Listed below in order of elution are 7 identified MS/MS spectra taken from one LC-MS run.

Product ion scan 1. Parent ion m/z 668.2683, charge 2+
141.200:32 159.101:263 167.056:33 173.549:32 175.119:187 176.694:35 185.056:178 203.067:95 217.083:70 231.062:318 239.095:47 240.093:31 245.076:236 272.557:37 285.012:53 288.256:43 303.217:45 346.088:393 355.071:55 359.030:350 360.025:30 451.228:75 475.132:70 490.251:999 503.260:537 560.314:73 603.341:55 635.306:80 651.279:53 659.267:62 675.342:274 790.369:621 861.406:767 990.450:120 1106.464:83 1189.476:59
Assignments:
175.12 y1+ +R
303.22 y2+ +K
560.31 y4+ +EQ
675.34 y5+ +D
790.37 y6+ +D
861.41 y7+ +A
990.45 y8+ +E
231.06 b2+ +DD
346.09 b3+ +D
475.13 b4+ +E
203.07 a2+
659.27 p-H2O++
217.08 internal-DE-CO
245.08 internal-DE
Candidates:
  DDDEADDEQKR | 99%
Monoisotopic mass: 1334.5222 Da
Precursor error: -0.1 ppm
Matched intensity: 51%
Cleavages seen: 8 of 10
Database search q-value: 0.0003

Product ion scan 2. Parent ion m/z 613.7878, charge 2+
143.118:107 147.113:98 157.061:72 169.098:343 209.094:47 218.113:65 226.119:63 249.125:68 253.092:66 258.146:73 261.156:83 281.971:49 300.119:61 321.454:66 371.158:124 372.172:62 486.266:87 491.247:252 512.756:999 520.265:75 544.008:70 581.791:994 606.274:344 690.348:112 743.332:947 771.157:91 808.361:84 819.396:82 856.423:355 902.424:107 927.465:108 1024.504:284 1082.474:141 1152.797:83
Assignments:
147.11 y1+ +K
491.25 y4+ +SQE
606.27 y5+ +D
743.33 y6+ +H
372.17 y6++
856.42 y7+ +I
927.47 y8+ +A
1024.50 y9+ +P
512.76 y9++
300.12 b3+ +SDP
371.16 b4+ +A
258.15 y2-H2O+
169.10 internal-PA
253.09 internal-HD
Candidates:
  SDPAIHDSQEK | 99%
Monoisotopic mass: 1225.5575 Da
Precursor error: +2.9 ppm
Matched intensity: 62%
Cleavages seen: 7 of 10
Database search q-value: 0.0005

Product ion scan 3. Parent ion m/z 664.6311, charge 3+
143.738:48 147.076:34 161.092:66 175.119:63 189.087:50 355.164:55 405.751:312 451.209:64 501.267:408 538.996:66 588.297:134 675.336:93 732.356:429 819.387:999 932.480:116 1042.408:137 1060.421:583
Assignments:
501.27 y4+
588.30 y5+ +S
675.34 y6+ +S
732.36 y7+ +G
819.39 y8+ +S
932.48 y9+ +I
189.09 b2+ +ST
1060.42 b11+
1042.41 b11-H2O+
161.09 a2+
355.16 internal-PQE
Candidates:
  STEGSSHASSEISGSSPQEK | 90%
Monoisotopic mass: 1990.8716 Da
Precursor error: -0.1 ppm
Matched intensity: 84%
Cleavages seen: 7 of 19
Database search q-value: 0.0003

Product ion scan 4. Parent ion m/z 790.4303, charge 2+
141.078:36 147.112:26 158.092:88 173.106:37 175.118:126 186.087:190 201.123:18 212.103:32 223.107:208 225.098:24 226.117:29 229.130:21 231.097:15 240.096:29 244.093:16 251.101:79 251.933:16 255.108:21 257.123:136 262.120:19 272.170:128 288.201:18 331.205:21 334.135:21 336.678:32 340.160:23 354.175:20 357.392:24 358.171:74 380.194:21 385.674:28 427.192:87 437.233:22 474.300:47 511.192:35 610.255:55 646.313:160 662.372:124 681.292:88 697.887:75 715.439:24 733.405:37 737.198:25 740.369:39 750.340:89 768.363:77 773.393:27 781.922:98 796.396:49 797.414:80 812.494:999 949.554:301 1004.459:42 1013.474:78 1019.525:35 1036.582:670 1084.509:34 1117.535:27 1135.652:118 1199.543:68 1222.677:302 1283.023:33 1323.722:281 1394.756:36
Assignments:
175.12 y1+ +R
288.20 y2+ +L
474.30 y4+ +SV
715.44 y6+ +QL
812.49 y7+ +P
949.55 y8+ +H
1036.58 y9+ +S
1135.65 y10+ +V
1222.68 y11+ +S
1323.72 y12+ +T
662.37 y12++
1394.76 y13+ +A
697.89 y13++
733.41 y14++ +A
186.09 b2+ +NA
257.12 b3+ +A
358.17 b4+ +T
768.36 b8+
240.10 b3-NH3+
340.16 b4-H2O+
427.19 b5-H2O+
750.34 b8-H2O+
158.09 a2+
229.13 a3+
740.37 a8+
781.92 p-NH3++
201.12 internal-LS
225.10 internal-SH
226.12 internal-PQ
Candidates:
  NAATSVSHPQLSVLR | 99%
Monoisotopic mass: 1578.8478 Da
Precursor error: -1.1 ppm
Matched intensity: 72%
Cleavages seen: 12 of 14
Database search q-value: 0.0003

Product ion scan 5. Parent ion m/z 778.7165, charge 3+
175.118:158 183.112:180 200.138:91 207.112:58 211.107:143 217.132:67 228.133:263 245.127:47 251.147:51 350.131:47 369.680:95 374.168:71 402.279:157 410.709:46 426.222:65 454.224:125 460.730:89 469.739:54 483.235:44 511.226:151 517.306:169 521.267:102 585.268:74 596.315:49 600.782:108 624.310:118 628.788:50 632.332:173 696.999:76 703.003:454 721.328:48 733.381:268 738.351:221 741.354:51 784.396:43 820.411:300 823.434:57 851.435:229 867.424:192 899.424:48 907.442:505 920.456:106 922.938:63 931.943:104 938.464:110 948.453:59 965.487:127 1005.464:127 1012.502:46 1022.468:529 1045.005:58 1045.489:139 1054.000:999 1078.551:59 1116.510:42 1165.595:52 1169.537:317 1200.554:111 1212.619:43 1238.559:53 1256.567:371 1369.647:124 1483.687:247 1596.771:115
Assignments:
175.12 y1+ +R
402.28 y3+ +VK
517.31 y4+ +D
632.33 y5+ +D
733.38 y6+ +T
820.41 y7+ +S
410.71 y7++
907.44 y8+ +S
454.22 y8++
1022.47 y9+ +D
1169.54 y10+ +F
585.27 y10++
1256.57 y11+ +S
628.79 y11++
1369.65 y12+ +L
1483.69 y13+ +N
1596.77 y14+ +L
867.42 y15++ +H
931.94 y16++ +E
1054.00 y18++ +PF
703.00 y18+++
228.13 b2+ +LN
738.35 b6+
369.68 b6++
851.44 b7+ +L
426.22 b7++
1165.60 b10+ +NLS
1238.56 y11-H2O+
922.94 y16-H2O++
1045.01 y18-H2O++
1045.49 y18-NH3++
211.11 b2-NH3+
721.33 b6-NH3+
948.45 b8-NH3+
200.14 a2+
217.13 internal-PF-CO
245.13 internal-PF
251.15 internal-HL
350.13 internal-SFD
374.17 internal-PFE
511.23 internal-PFEH
624.31 internal-PFEHL
Candidates:
  LNPFEHLNLSFDSSTDDVKR | 99%
Monoisotopic mass: 2333.1288 Da
Precursor error: -0.5 ppm
Matched intensity: 81%
Cleavages seen: 16 of 19
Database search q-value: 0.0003

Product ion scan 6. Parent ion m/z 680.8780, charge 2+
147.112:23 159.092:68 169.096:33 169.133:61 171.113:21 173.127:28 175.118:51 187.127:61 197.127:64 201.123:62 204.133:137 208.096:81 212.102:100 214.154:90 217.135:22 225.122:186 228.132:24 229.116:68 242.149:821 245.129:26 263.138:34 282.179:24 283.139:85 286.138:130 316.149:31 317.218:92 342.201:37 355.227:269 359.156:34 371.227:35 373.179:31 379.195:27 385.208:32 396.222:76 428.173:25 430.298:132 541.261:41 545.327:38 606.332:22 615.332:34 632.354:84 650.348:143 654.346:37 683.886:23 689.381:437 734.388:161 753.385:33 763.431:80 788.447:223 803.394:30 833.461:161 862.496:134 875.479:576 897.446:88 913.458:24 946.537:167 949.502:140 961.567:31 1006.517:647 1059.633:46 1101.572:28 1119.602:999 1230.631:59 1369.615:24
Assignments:
147.11 y1+ +K
204.13 y2+ +G
317.22 y3+ +L
430.30 y4+ +L
545.33 y5+ +D
632.35 y6+ +S
689.38 y7+ +G
788.45 y8+ +V
875.48 y9+ +S
1006.52 y10+ +M
1119.60 y11+ +L
242.15 b2+ +IQ
615.33 y6-NH3+
1230.63 y12-NH3+
225.12 b2-NH3+
214.15 a2+
171.11 internal-LG
201.12 internal-DL-CO
217.14 internal-LM-CO
229.12 internal-DL
245.13 internal-LM
316.15 internal-SDL
342.20 internal-DLL
359.16 internal-VGSD
Candidates:
  IQLMSVGSDLLGK | 99%
Monoisotopic mass: 1359.7432 Da
Precursor error: -1.3 ppm
Matched intensity: 64%
Cleavages seen: 11 of 12
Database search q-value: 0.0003

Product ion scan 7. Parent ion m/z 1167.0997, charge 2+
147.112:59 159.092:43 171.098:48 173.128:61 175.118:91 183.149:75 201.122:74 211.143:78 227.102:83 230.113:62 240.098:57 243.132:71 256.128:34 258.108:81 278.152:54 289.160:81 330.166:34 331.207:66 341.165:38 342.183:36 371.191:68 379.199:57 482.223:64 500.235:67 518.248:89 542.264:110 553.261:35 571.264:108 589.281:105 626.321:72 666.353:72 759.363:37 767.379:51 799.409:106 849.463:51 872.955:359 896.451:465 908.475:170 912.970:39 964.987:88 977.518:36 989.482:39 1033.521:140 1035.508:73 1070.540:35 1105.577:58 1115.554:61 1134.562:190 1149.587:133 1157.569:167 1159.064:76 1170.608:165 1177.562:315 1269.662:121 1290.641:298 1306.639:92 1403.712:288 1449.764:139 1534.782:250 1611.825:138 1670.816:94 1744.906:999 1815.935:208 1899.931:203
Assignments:
147.11 y1+ +K
278.15 y2+ +M
379.20 y3+ +T
542.26 y4+ +Y
896.45 y8+
1033.52 y9+ +H
1177.56 y11+ +SG
1290.64 y12+ +L
1403.71 y13+ +L
1744.91 y16+ +PIM
872.96 y16++
1815.94 y17+ +A
908.48 y17++
518.25 b5+
589.28 b6+ +A
799.41 b8+ +PI
1534.78 b15+
258.11 b3-H2O+
371.19 b4-H2O+
500.24 b5-H2O+
571.26 b6-H2O+
173.13 internal-SL-CO
183.15 internal-PI-CO
201.12 internal-SL
211.14 internal-PI
243.13 internal-LE
256.13 internal-PSA
330.17 internal-SLE
342.18 internal-PIM
Candidates:
  TSSLEAPIMLLSGHPSAVYTMK | 99%
Monoisotopic mass: 2332.1807 Da
Precursor error: +1.8 ppm
Matched intensity: 63%
Cleavages seen: 13 of 21
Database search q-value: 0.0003

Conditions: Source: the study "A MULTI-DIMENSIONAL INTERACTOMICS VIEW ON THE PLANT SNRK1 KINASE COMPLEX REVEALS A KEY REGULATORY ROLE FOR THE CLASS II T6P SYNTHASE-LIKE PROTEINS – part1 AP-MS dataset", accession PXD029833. Source organism: Arabidopsis thaliana. The study maps the protein interaction landscape of the plant SnRK1 kinase complex in Arabidopsis. This part holds affinity purification–mass spectrometry runs of GSrhino-tagged SnRK1 subunits and interactors, expressed in cell cultures or seedlings, with some experiments using DSP cross-linking or digitonin. The peptides come from proteins digested with trypsin.